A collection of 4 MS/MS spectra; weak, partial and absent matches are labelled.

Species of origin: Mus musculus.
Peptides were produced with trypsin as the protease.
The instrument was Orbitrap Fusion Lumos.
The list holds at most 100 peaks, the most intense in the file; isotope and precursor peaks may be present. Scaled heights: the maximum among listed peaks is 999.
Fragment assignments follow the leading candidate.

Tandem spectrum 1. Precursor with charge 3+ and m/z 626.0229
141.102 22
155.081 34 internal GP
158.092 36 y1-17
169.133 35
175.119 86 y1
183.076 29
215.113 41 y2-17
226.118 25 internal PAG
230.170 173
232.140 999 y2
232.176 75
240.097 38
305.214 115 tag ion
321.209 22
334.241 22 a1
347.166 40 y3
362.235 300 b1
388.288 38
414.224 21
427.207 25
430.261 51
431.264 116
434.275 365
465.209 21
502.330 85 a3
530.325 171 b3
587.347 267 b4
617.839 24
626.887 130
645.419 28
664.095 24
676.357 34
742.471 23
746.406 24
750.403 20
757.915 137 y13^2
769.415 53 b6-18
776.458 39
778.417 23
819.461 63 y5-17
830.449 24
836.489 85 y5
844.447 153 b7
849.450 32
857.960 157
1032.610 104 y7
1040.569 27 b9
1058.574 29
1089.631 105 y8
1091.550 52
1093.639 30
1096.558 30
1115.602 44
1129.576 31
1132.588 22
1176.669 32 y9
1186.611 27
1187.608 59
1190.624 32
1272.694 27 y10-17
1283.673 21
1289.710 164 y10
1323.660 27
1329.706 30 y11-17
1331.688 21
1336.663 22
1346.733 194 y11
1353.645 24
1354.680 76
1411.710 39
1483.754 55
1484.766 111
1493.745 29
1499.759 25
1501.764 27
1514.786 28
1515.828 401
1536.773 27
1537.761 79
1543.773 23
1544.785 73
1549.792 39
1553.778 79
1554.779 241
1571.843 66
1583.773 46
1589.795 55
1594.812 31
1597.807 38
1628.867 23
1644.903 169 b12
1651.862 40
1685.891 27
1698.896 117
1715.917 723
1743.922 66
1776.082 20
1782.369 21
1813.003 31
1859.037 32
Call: [+304.2071]-GPAGP[+15.9949]SGPVGK[+304.2071]DGR
ID confidence: strong, 90%
Lower-ranked matches: none in contention

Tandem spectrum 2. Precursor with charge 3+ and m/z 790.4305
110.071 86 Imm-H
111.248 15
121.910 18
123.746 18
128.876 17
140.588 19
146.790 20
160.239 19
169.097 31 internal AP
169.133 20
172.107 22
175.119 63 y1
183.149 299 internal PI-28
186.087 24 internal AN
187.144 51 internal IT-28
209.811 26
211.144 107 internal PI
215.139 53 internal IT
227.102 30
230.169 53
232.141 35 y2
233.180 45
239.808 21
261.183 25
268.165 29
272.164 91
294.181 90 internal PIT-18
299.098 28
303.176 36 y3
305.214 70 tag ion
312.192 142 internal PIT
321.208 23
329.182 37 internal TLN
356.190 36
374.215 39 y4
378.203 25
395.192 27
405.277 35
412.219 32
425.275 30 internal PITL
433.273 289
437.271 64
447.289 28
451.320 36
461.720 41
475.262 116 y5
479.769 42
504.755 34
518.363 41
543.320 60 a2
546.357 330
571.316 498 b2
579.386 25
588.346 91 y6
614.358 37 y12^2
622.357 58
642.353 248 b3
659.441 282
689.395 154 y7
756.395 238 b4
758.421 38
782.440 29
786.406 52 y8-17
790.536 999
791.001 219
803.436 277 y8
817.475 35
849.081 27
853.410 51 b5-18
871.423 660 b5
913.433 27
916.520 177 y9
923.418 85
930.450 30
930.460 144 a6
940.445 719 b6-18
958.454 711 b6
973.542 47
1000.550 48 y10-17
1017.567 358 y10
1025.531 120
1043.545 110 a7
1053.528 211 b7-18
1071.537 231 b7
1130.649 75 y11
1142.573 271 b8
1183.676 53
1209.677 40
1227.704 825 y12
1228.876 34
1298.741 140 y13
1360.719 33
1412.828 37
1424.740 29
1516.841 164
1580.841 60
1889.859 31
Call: [+304.2071]-EHANDSLAPITLNTITAAGR
ID confidence: very strong, 99%
Lower-ranked matches: none in contention

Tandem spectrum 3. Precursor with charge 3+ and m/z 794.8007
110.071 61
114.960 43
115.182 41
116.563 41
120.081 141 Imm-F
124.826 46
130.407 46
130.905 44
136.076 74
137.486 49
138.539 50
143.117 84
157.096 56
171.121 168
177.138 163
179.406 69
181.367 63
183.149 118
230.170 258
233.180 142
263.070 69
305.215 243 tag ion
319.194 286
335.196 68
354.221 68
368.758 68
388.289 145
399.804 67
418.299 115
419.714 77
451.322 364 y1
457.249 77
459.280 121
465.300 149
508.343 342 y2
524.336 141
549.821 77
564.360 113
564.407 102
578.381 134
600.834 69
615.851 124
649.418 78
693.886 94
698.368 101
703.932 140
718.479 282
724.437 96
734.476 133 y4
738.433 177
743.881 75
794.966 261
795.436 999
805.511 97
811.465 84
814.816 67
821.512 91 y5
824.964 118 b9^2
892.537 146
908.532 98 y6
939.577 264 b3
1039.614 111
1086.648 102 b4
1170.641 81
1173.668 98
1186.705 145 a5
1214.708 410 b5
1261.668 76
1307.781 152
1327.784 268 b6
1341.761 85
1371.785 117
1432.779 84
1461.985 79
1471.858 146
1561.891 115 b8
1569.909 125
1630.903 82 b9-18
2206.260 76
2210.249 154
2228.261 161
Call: [+304.2071]-SK[+304.2071]DFQLFSSP[+15.9949]LGK[+304.2071]
ID confidence: moderate, 70%
Lower-ranked matches: none in contention

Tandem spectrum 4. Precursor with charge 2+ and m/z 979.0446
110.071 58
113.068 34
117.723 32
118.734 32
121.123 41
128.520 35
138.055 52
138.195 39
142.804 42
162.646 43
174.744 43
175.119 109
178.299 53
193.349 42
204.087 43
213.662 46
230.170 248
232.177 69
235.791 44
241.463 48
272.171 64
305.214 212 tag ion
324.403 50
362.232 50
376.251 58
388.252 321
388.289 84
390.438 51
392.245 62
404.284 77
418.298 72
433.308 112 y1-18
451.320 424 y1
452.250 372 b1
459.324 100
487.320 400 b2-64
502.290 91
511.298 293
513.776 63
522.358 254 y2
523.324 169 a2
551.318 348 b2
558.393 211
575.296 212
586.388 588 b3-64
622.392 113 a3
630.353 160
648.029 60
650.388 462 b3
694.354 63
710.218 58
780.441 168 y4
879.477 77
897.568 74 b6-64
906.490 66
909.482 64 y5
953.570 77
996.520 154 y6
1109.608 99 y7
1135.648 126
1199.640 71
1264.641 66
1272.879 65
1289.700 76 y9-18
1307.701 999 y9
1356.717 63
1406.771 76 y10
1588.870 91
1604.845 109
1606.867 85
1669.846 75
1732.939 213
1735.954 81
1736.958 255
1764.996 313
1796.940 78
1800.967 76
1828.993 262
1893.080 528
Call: [+304.2071]-M[+15.9949]VVPTLSEEEAK[+304.2071]
ID confidence: very strong, 99%
Lower-ranked matches: none in contention